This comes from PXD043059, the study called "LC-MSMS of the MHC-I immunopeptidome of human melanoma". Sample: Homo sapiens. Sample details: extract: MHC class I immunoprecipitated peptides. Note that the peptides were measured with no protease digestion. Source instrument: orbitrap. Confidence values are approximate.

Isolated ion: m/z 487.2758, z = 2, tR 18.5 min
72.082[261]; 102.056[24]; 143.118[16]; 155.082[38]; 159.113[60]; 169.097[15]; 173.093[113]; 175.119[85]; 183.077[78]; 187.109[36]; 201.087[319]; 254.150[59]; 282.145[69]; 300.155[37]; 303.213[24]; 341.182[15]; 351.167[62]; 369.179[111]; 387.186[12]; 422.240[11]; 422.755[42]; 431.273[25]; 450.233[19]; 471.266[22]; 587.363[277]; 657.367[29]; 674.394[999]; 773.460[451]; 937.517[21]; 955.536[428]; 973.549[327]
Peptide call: EAVSVGQKR (99%)
Modified residues: none
Theoretical neutral mass: 972.5352 Da
Error: +1.9 ppm
Explained intensity: 84%
Protein: Polyamine-transporting ATPase 13A2 (ATP13A2, Q9NQ11)
Taxon: Homo sapiens
Measured neutral mass: 972.537 Da
Fragment matches: 72.082 Imm-V, 102.056 a1, 159.113 int(VS-CO), 169.097 int(VS-H2O), 173.093 a2, 175.119 y1, 183.077 b2-H2O, 187.109 int(VS), 201.087 b2, 282.145 b3-H2O, 300.155 b3, 303.213 y2, 369.179 b4-H2O, 387.186 b4, 422.755 y8++, 431.273 y3, 471.266 y4-NH3, 587.363 y5, 657.367 y6-NH3, 674.394 y6, 773.460 y7, 973.549 parent